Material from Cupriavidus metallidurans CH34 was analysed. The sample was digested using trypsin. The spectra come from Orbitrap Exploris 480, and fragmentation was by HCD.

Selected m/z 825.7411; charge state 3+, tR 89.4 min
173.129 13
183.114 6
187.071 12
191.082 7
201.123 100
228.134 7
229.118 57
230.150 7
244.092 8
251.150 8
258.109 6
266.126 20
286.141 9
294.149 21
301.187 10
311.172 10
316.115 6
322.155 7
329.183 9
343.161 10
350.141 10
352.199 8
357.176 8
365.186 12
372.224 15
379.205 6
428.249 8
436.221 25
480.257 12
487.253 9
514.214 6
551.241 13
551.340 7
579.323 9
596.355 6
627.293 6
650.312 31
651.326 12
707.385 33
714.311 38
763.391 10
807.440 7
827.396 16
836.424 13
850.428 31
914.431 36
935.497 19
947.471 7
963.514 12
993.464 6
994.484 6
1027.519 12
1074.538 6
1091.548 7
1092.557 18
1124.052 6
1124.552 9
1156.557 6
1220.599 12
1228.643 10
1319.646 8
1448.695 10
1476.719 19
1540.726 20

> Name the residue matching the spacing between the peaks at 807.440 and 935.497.
For a gap of 128.057, the match is glutamine (Q), with residue mass 128.059.

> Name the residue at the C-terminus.
Lysine (K)

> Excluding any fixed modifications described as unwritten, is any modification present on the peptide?
Yes. Reportable: oxidation on M22.

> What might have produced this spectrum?
VEGGITLHQPTGEELSIYDAAM(+15.99)K (confidence 0.99)

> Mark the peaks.
ion	m/z
EG internal	187.071
a2	201.123
GGI internal	228.134
b2	229.118
y2-CH4SO	230.150
EGG internal	244.092
LH internal	251.150
DAA internal	258.109
HQ internal	266.126
b3	286.141
y2	294.149
y3-CH4SO	301.187
GEE internal	316.115
GGIT internal	329.183
b4	343.161
TLH internal	352.199
EGGI internal	357.176
y3	365.186
y4-CH4SO	372.224
y4	436.221
TLHQ internal	480.257
y5-CH4SO	487.253
PTGEE internal	514.214
y5	551.241
y6-CH4SO	650.312
b13-H2O++	651.326
y6	714.311
b8	807.440
y7	827.396
y8-CH4SO	850.428
y8	914.431
b9	935.497
y9-CH4SO	963.514
y9	1027.519
b21++	1091.548
y10-CH4SO	1092.557
y21++	1124.052
y21++ isotope	1124.552
y10	1156.557
b13	1319.646
b14	1448.695
y14-CH4SO	1476.719
y14	1540.726

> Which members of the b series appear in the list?
b2, b3, b4, b8, b9, b13, b14 and b21.

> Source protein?
Aconitate hydratase (acnA2, Q1LKF7), residues 742 to 764.

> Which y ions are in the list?
y2, y3, y4, y5, y6, y7, y8, y9, y10, y14 and y21.